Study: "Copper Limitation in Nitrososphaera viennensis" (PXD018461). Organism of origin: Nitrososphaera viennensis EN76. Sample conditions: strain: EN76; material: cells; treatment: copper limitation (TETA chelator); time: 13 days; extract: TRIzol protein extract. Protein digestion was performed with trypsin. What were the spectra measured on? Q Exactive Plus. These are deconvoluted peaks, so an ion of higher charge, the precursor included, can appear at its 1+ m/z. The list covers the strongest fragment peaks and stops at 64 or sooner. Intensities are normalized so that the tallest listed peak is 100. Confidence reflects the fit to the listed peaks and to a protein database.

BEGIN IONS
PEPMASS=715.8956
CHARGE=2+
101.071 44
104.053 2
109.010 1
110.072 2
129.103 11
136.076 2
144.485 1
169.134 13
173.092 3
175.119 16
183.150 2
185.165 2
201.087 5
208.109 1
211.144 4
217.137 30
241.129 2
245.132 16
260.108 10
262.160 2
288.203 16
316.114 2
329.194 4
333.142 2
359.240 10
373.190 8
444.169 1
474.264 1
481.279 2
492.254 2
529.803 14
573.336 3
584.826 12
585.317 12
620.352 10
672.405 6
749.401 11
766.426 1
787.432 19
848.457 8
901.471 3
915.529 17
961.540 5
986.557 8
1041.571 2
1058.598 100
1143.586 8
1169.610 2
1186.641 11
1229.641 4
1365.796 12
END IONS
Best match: IMQPLVEKYGPR
P(correct): 0.99
PTMs: none
Precursor mass error: +1.0 ppm
Explained intensity: 67%
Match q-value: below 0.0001
Source protein: Putative glyceraldehyde-3-phosphate dehydrogenase, phosphorylating (gap, A0A060HNE8)
Precursor neutral mass: 1429.777 Da
Order not shown by the fragments: I1-M2, G10-P11
Marked peaks: y1 175.119 | y3 329.194 | y4 492.254 | y5 620.352 | y6 749.401 | y7 848.457 | y8 961.540 | y8++ 481.279 | y9 1058.598 | y9++ 529.803 | y10 1186.641 | b2 245.132 | b3 373.190 | y9-NH3 1041.571 | y10-NH3 1169.610 | y10-H2O++ 584.826 | y10-NH3++ 585.317 | a2 217.137 | int. PL-CO 183.150 | int. PL 211.144 | int. MQ 260.108 | imm(Q) 101.071 | imm(M) 104.053 | imm(Y) 136.076